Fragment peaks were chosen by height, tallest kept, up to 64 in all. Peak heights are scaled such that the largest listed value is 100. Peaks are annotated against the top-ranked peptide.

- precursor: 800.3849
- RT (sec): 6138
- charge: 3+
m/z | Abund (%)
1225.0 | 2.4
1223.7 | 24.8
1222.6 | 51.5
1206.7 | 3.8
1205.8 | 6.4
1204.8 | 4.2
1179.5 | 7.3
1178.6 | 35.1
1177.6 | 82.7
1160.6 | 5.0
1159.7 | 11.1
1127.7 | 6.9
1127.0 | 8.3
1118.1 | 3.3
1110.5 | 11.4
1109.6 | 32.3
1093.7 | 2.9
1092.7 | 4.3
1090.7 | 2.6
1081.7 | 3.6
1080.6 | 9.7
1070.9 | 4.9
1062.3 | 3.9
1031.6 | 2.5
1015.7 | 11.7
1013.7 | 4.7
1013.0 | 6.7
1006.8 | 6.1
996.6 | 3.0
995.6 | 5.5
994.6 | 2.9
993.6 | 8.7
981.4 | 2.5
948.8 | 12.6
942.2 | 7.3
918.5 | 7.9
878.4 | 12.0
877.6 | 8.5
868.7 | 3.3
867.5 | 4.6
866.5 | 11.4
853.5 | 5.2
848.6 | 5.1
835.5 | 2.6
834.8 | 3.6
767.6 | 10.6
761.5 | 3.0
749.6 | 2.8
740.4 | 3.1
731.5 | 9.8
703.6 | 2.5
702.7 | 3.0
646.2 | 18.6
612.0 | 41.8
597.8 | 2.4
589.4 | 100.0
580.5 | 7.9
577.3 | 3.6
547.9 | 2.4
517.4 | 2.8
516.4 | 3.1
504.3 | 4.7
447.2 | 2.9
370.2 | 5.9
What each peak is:
* 504.3 = y4
* 731.5 = y6 +NL
* 878.4 = y7 +F
* 993.6 = y8 +D
* 1080.6 = y9 +S
* 1177.6 = y10 +P
* 589.4 = y10^2
* 767.6 = y13^2 +ENL
* 877.6 = y15^2 +GY
* 942.2 = y16^2 +E
* 1015.7 = y17^2 +F
* 370.2 = b4
* 866.5 = b8
* 995.6 = b9 +E
* 1109.6 = b10 +N
* 1222.6 = b11 +L
* 612.0 = b11^2
* 761.5 = b14^2 +PSD
* 948.8 = b17^2 +FNL
* 1127.0 = b20^2 +EDL
* 1159.7 = y10-H2O
* 646.2 = b6 or y11^2
* 867.5 = b8 13C
* 994.6 = y8 13C
* 996.6 = b9 13C
* 1081.7 = y9 13C
* 1110.5 = b10 13C
* 1160.6 = y10-H2O 13C
* 1178.6 = y10 13C
* 1223.7 = b11 13C
Candidates, best first:
  AGLQFEGYENLPSDFNLEDLK, 0.99
Modifications: none
Molecular formula: C108H159N25O37
Share of listed intensity explained: 80%
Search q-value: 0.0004
Species: Mesomycoplasma hyopneumoniae
Measured neutral mass: 2398.133 Da

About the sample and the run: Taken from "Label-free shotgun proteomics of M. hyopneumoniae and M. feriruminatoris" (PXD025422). The study covers Mesomycoplasma hyopneumoniae 232 and Mycoplasma feriruminatoris. The sample was digested using trypsin. Tandem mass spectra were obtained on LTQ Orbitrap Velos by means of CID fragmentation. Fragments were measured at unit resolution, so match them within 0.5 m/z.